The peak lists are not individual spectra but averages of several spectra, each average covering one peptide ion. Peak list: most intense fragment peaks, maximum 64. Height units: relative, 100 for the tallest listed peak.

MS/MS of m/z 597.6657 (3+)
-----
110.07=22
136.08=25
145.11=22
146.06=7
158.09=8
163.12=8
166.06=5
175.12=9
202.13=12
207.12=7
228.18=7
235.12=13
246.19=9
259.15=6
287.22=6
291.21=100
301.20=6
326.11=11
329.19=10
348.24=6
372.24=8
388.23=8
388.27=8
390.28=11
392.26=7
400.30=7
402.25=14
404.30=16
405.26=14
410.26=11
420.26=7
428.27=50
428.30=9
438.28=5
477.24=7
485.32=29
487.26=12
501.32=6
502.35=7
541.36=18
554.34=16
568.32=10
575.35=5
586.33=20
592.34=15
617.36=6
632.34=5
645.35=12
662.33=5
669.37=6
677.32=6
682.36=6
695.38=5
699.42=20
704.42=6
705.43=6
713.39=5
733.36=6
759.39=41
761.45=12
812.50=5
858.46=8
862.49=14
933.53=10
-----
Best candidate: (itraq4)-GLLGC(cam)NVATGYLHK(itraq4)
Match probability: 0.99
Modifications: an iTRAQ 4-plex tag on the N-terminus, carbamidomethylation on C5 and an iTRAQ 4-plex tag on K14
Elemental formula: C74[13C]6H131N21[15N]2O21S
Calculated monoisotopic mass: 1789.9753 Da
Share of listed intensity explained: 52%
Bonds covered: 12 of 13
Interpreted peaks: 110.07 is imm(H); 136.08 is imm(Y); 145.11 is whole tag; 202.13 is b1; 287.22 is a2; 291.21 is y1; 400.30 is a3; 410.26 is y2-18; 428.27 is y2; 428.30 is b3; 485.32 is b4; 541.36 is y3; 617.36 is a5; 645.35 is b5; 704.42 is y4; 759.39 is b6; 761.45 is y5; 858.46 is b7; 862.49 is y6; 933.53 is y7

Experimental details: Biological source: Plasmodium falciparum. The peptide ions were fragmented by HCD.